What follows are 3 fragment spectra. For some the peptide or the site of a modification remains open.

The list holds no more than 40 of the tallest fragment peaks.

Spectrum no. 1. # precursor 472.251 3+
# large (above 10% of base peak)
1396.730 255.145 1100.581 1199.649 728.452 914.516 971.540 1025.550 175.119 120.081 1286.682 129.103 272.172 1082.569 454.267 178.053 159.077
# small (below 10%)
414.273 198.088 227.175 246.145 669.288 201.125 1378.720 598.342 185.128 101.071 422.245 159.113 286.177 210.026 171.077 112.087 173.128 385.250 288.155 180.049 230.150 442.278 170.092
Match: QSVE[Carbamidomethyl]ADINGLRR
Conf.: 70%
Precursor neutral mass: 1413.731 Da
Interpreted peaks:
* 175.119 = y1
* 728.452 = y6
* 422.245 = y7²⁺
* 914.516 = y8
* 1100.581 = y9
* 1199.649 = y10
* 1286.682 = y11
* 598.342 = y5-NH3
* 1082.569 = y9-H2O
* 198.088 = b2-H2O
* 669.288 = b6-H2O
* 101.071 = a1
* 112.087 = imm R-NH3

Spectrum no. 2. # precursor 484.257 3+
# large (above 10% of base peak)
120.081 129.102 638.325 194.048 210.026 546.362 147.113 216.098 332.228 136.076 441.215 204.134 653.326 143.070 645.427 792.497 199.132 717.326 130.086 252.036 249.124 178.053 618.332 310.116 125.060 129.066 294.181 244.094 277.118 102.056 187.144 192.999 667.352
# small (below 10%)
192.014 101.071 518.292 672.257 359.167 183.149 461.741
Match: TNAENEFVTIK[Carbamidomethyl]K
Conf.: 75%
Precursor neutral mass: 1449.749 Da
Interpreted peaks:
* 147.113 = y1
* 332.228 = y2
* 546.362 = y4
* 645.427 = y5
* 792.497 = y6
* 518.292 = y8²⁺
* 618.332 = y10²⁺
* 216.098 = b2
* 129.102 = y1-H2O
* 130.086 = y1-NH3
* 102.056 = imm E
* 120.081 = imm F

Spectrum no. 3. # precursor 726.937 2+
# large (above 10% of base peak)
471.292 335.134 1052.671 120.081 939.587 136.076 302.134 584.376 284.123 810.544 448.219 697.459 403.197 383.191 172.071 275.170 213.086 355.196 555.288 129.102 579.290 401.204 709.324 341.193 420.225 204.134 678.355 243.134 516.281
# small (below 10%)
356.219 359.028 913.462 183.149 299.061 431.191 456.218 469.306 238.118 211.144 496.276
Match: no peptide assigned
Precursor neutral mass: 1451.859 Da

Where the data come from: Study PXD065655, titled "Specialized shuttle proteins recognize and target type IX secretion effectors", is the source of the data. The sample was sourced from Flavobacterium johnsoniae. Enzyme: trypsin. Instrument for these spectra: Q Exactive Plus. Multiply charged fragments may be listed at their singly charged m/z, since the data were charge-deconvoluted.